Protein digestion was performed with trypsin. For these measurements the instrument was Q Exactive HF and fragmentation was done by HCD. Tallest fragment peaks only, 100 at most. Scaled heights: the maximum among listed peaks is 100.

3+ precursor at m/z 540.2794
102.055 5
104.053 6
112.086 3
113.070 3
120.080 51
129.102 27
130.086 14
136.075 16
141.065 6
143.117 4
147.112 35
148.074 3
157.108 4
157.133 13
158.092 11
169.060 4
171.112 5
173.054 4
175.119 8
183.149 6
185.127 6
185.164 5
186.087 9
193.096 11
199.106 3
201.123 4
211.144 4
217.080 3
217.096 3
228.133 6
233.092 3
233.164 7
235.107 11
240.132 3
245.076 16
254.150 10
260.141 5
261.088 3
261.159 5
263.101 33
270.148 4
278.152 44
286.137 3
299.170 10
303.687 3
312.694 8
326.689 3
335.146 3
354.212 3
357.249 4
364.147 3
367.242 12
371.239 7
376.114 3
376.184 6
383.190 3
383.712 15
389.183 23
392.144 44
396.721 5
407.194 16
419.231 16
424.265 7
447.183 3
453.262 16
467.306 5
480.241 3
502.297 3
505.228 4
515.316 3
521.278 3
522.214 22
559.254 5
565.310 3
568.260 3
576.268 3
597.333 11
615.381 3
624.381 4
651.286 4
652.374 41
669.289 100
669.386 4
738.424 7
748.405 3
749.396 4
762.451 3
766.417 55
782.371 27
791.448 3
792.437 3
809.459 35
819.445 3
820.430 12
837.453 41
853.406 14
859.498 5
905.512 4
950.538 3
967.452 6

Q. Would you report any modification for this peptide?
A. No modifications to list.

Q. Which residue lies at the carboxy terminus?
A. Lysine, written K.

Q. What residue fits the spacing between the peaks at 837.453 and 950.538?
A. Observed difference: 113.085. Matching residue: leucine or isoleucine (L/I). Residue mass: 113.084.

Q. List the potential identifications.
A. RPLGDINAIFDEMK - 0.99

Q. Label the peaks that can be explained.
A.
y(1) 147.112
y(2) 278.152
y(3) 407.194
y(5) 669.289
y(5)++ 335.146
y(6) 782.371
y(7) 853.406
y(8) 967.452
b(3) 367.242
b(4) 424.265
b(5)++ 270.148
b(6) 652.374
b(6)++ 326.689
b(7) 766.417
b(7)++ 383.712
b(8) 837.453
b(8)++ 419.231
b(9) 950.538
y(1)-H2O 129.102
y(1)-NH3 130.086
y(2)-H2O 260.141
y(3)-H2O 389.183
b(3)-H2O++ 175.119
b(5)-H2O 521.278
b(7)-H2O 748.405
b(7)-NH3 749.396
b(8)-H2O 819.445
b(8)-NH3 820.430
a(6) 624.381
a(7) 738.424
a(8) 809.459
internal LG-CO 143.117
internal AI-CO 157.133
internal NA-CO 158.092
internal LG 171.112
internal GD 173.054
internal PL-CO 183.149
internal AI 185.127
internal NA 186.087
internal PL 211.144
internal DE-CO 217.080
internal IN 228.133
internal EM-CO 233.092
internal IF-CO 233.164
internal FD-CO 235.107
internal DE 245.076
internal EM 261.088
internal IF 261.159
internal FD 263.101
internal LGD 286.137
internal INA 299.170
internal DEM 376.114
internal IFD 376.184
internal PLGD 383.190
internal FDE 392.144
internal IFDE 505.228
immonium E 102.055
immonium M 104.053
immonium R-NH3 112.086
immonium F 120.080